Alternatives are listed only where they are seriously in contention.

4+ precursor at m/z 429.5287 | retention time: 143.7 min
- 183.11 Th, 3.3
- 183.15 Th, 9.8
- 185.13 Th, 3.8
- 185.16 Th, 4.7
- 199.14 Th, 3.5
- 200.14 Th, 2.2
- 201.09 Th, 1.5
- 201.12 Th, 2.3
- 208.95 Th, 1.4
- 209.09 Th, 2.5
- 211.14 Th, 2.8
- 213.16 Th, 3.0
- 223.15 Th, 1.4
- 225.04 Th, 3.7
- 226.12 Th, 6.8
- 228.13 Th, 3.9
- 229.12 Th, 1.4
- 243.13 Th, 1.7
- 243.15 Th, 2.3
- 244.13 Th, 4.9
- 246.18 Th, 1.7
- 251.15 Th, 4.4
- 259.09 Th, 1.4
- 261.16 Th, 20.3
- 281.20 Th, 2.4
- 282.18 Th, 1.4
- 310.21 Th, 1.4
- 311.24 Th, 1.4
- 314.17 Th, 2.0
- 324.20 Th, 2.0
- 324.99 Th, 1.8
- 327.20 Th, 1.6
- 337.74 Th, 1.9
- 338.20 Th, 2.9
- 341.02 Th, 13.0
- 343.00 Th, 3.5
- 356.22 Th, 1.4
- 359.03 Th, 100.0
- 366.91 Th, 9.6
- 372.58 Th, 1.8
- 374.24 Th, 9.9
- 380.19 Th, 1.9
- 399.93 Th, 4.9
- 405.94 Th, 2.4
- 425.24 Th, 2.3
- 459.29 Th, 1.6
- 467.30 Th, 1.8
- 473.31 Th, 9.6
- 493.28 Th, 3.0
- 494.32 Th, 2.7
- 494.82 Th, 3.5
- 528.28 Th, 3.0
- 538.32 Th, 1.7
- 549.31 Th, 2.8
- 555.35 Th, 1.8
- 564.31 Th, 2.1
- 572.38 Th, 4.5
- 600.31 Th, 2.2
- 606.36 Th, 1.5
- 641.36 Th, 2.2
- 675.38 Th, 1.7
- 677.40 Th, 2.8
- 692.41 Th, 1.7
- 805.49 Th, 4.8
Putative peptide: KALELHLKPIVVINK - 99%
Molecular formula: C81H143N21O19; Calculated monoisotopic mass: 1714.0869 Da; Precursor error: -0.7 ppm; Intensity explained: 27%; Bonds covered: 9 of 14; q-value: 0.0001; Measured neutral mass: 1714.086 Da; Stretches of unproven order: K1-A2, L3-L5, P9-I10, N14-K15
Identified fragments:
ion	m/z
y2	261.16
y3	374.24
y4	473.31
y5	572.38
b2	200.14
b5	555.35
b6	692.41
b7	805.49
b8++	467.30
y2-H2O	243.15
y2-NH3	244.13
b2-NH3	183.11
b4-NH3	425.24
b5-NH3	538.32
b6-NH3	675.38
b6-NH3++	338.20
internal PIV	310.21
internal ALE	314.17
internal VIN	327.20
internal ELH	380.19
internal LELH	493.28

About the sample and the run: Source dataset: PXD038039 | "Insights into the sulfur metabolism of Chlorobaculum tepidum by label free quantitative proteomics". Sampled organism(s): Chlorobaculum tepidum TLS. Sample conditions: material: whole cell lysate; time: 20 hours post incubation. The protease here was trypsin. MS/MS fragmentation: HCD.